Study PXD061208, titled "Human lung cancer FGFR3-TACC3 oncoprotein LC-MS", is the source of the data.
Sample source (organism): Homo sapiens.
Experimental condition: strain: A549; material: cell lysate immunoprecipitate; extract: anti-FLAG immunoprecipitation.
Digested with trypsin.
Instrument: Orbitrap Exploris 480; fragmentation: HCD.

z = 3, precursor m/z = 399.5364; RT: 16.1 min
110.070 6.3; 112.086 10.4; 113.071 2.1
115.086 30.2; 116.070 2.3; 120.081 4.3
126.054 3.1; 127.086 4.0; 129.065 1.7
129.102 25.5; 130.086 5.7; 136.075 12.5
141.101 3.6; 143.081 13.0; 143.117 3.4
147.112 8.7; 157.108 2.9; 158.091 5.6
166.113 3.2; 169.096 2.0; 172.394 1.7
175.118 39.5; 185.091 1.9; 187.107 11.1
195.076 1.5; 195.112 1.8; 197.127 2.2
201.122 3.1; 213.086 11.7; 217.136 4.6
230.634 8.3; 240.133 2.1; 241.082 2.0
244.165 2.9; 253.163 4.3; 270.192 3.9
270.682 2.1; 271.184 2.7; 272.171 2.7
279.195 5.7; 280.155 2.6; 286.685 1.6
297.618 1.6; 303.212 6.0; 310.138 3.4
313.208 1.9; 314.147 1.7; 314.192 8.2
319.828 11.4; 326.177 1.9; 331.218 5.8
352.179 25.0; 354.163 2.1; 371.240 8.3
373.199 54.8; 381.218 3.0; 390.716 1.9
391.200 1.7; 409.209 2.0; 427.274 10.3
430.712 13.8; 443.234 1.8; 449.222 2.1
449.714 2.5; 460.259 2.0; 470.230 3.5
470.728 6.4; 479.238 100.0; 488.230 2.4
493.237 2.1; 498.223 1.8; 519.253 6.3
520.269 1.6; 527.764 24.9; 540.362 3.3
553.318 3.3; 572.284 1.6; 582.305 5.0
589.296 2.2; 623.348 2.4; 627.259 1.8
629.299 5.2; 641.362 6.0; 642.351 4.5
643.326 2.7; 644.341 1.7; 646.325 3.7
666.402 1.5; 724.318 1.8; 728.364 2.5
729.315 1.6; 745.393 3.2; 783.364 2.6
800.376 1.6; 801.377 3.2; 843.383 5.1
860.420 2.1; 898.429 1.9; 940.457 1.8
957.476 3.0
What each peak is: 175.118 = y1, 331.218 = y2, 166.113 = y2^2+, 460.259 = y3, 230.634 = y3^2+, 589.296 = y4, 646.325 = y5, 745.393 = y6, 373.199 = y6^2+, 860.420 = y7, 430.712 = y7^2+, 957.476 = y8, 479.238 = y8^2+, 319.828 = y8^3+, 527.764 = y9^2+, 352.179 = y9^3+, 143.081 = b2, 240.133 = b3, 157.108 = y1-H2O, 158.091 = y1-NH3, 313.208 = y2-H2O, 314.192 = y2-NH3, 443.234 = y3-NH3, 629.299 = y5-NH3, 728.364 = y6-NH3, 843.383 = y7-NH3, 470.230 = y8-H2O^2+, 470.728 = y8-NH3^2+, 519.253 = y9-NH3^2+, 115.086 = a2, 141.101 = internal AP-CO, 169.096 = internal AP, 185.091 = internal PD-CO, 195.112 = internal PP, 213.086 = internal PD, 310.138 = internal PPD, 409.209 = internal PPDV, 627.259 = internal PDVGEE, 112.086 = Imm-R-NH3
First choice: AAPPDVGEERR
Confidence: 99%
Could also be: -
Calculated monoisotopic mass: 1195.5945 Da; Explained intensity: 65%; Bond coverage: 9 of 10; Source protein: 7SK snRNA methylphosphate capping enzyme (MEPCE, Q7L2J0); Position in protein: 107-117; Species: Homo sapiens; Residues the ladder does not order: none